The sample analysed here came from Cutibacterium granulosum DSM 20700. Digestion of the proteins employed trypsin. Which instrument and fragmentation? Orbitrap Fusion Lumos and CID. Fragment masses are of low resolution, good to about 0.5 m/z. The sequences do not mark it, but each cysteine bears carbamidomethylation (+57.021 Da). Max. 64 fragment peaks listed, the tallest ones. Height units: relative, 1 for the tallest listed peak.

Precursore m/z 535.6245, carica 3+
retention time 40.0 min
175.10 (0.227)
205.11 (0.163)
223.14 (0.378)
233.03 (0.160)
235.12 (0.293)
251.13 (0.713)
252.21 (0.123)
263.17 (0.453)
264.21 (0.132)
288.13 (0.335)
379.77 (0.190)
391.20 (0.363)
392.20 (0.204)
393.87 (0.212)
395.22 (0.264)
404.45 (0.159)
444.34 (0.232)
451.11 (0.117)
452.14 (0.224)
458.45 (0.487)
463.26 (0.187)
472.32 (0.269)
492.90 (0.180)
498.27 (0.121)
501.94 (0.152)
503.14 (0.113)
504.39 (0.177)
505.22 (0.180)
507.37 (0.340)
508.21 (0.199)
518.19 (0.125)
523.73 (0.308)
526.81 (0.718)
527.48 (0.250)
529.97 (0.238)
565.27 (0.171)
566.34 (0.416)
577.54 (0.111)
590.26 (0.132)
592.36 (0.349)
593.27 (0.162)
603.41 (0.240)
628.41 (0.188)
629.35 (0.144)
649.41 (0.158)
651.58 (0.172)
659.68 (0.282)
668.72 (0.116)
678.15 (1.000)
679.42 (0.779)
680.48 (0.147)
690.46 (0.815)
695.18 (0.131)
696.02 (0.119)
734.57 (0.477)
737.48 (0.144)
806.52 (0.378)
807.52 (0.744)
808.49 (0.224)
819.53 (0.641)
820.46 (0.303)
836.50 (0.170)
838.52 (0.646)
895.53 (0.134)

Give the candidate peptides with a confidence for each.
HIVLEGHESMLALR (almost certain)

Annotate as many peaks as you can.
678.15  y12++
690.46  y6+
251.13  b2+
819.53  y7+
458.45  b8++
734.57  y13++
263.17  b7+++
223.14  a2+
592.36  b5+
507.37  y9++
288.13  y2+
820.46  y7+ isotope
659.68  b12++
472.32  y4+
603.41  y5+
529.97  prec-H2O+++
175.10  y1+
393.87  b7++
628.41  y11++
463.26  b4+
492.90  b9-H2O++
593.27  b5+ isotope
649.41  b6+
501.94  b9++

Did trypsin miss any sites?
None were missed.